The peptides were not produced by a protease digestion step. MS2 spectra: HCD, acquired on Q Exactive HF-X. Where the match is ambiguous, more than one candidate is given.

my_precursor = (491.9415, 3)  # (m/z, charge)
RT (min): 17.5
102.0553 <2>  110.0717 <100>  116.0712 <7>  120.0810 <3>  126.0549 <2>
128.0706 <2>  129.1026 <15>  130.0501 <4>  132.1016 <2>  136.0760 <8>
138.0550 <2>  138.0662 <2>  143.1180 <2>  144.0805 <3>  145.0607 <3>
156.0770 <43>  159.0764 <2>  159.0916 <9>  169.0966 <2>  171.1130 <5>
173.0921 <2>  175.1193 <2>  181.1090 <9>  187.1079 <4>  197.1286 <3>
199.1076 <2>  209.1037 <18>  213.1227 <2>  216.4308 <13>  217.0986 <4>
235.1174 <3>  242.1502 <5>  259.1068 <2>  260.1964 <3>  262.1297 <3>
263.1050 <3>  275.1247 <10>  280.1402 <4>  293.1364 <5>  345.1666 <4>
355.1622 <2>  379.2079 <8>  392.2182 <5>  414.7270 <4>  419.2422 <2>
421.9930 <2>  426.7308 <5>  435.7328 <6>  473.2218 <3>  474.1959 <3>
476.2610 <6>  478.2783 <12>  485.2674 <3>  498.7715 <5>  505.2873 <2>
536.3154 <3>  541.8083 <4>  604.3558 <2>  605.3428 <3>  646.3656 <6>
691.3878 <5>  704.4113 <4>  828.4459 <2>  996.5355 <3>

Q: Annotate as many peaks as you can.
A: 156.0770 [y1 +H] | 293.1364 [y2 +H] | 505.2873 [y4 +LV] | 604.3558 [y5 +V] | 691.3878 [y6 +S] | 828.4459 [y7 +H] | 414.7270 [y7++] | 996.5355 [y9 +PA] | 498.7715 [y9++] | 209.1037 [b2 +HA] | 280.1402 [b3 +A] | 379.2079 [b4 +V] | 478.2783 [b5 +V] | 646.3656 [b7 +PA] | 392.2182 [b8++ +H] | 435.7328 [b9++ +S] | 485.2674 [b10++ +V] | 541.8083 [b11++ +L] | 138.0662 [y1-H2O] | 275.1247 [y2-H2O] | 262.1297 [b3-H2O] | 426.7308 [b9-H2O++] | 476.2610 [b10-H2O++] | 181.1090 [a2] | 143.1180 [internal-AV-CO] | 169.0966 [internal-PA] | 171.1130 [internal-AV] | 187.1079 [internal-SV] | 197.1286 [internal-VP] | 242.1502 [internal-AAV] | 605.3428 [internal-PAHSVL] | 110.0717 [imm(H)]

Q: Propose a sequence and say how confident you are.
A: HAAVVPAHSVLVHH (0.99)

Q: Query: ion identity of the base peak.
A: m/z 110.0717 is imm(H): the immonium ion of histidine.

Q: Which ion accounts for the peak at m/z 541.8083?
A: m/z 541.8083 is b11++: the first 11 residues (HAAVVPAHSVL), charge 2+.

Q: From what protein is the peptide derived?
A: Uncharacterized protein (HERILL_LOCUS7551, A0A7R8URD4), residues 86 to 99.

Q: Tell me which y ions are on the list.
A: y1, y2, y4, y5, y6, y7 and y9.